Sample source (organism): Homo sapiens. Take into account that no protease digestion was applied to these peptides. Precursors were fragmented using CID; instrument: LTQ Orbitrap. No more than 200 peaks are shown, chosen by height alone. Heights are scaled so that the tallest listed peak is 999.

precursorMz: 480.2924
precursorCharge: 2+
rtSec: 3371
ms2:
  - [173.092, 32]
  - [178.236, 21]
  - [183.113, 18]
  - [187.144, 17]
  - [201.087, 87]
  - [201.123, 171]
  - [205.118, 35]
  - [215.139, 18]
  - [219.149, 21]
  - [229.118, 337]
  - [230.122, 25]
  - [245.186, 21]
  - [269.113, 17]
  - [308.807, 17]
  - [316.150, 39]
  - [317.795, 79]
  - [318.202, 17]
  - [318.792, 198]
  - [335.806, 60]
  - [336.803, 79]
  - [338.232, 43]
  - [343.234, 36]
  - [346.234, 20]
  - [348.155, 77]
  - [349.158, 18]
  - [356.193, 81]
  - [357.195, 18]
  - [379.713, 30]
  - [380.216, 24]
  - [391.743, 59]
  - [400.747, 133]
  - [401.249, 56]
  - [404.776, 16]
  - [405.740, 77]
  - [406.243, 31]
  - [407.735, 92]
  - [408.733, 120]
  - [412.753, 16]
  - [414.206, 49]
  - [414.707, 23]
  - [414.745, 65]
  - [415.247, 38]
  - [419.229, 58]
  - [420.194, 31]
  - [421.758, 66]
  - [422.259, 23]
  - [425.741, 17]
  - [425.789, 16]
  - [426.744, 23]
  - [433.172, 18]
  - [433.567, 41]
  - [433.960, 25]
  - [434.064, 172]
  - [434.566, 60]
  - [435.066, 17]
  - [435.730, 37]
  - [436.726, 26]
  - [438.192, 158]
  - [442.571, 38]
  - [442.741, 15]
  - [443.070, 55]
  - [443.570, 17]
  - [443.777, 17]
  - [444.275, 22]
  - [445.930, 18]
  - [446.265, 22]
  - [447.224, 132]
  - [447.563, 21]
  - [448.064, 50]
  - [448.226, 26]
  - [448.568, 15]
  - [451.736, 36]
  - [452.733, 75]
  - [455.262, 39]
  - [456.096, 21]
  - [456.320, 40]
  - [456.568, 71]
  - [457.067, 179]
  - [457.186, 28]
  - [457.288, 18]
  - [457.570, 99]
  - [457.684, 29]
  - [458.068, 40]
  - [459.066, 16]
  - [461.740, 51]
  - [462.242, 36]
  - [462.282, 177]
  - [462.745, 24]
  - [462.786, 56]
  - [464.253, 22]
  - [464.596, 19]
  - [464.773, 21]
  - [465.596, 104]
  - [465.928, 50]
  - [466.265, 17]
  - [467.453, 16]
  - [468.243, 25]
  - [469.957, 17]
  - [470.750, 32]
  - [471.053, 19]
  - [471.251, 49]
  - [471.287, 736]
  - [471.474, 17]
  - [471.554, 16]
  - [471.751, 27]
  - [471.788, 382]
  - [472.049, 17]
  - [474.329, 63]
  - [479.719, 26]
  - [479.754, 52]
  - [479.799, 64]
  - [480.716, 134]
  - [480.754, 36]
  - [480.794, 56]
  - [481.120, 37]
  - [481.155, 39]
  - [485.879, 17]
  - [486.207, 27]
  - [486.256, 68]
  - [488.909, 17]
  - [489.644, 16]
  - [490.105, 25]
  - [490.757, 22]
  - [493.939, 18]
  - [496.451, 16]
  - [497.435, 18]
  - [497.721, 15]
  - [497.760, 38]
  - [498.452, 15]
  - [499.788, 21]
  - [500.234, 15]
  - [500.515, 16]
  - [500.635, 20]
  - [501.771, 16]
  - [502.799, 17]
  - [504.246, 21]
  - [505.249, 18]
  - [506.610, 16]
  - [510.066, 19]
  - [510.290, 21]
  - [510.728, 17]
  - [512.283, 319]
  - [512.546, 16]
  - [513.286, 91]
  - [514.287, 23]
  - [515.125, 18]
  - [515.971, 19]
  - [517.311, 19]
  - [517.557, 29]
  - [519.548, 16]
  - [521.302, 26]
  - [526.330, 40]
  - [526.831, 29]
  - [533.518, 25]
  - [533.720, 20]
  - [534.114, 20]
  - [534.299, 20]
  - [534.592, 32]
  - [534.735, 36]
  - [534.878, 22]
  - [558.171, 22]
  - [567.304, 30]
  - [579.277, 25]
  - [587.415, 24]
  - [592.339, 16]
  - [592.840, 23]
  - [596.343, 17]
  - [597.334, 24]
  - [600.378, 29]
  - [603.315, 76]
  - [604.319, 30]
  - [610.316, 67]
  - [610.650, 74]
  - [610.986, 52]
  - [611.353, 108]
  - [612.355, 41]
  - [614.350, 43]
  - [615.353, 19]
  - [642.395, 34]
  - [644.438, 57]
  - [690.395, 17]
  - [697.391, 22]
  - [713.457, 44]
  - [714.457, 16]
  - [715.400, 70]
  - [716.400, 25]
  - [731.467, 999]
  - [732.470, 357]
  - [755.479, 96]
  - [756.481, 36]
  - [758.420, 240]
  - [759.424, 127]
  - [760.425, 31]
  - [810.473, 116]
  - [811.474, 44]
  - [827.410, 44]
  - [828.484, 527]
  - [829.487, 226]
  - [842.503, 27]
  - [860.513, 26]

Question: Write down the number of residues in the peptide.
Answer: The peptide is 9 residues long.

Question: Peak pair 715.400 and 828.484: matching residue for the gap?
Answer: Gap 113.084: leucine or isoleucine (L/I), residue mass 113.084.

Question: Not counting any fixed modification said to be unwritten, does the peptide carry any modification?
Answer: No, none.

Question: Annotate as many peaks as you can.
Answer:
245.186: y2+ +IL
346.234: y3+ +T
474.329: y4+ +K
587.415: y5+ +L
644.438: y6+ +G
731.467: y7+ +S
860.513: y8+ +E
229.118: b2+ +VE
316.150: b3+ +S
486.256: b5+ +GL
614.350: b6+ +K
715.400: b7+ +T
828.484: b8+ +I
414.745: b8++
456.320: y4-H2O+
713.457: y7-H2O+
842.503: y8-H2O+
468.243: b5-H2O+
596.343: b6-H2O+
697.391: b7-H2O+
810.473: b8-H2O+
405.740: b8-H2O++
201.123: a2+
471.287: prec-H2O++
187.144: int TI-CO
215.139: int TI
343.234: int LKT
230.122: b2+ M+1
406.243: b8-H2O++ M+1
415.247: b8++ M+1
615.353: b6+ M+1
714.457: y7-H2O+ M+1
716.400: b7+ M+1
732.470: y7+ M+1
811.474: b8-H2O+ M+1
829.487: b8+ M+1

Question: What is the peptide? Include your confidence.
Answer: VESGLKTIL (0.99)

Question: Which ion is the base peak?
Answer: m/z 731.467 is due to y7+, that is, the last 7 residues (SGLKTIL), charge 1+.

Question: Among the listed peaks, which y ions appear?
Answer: y2, y3, y4, y5, y6, y7 and y8.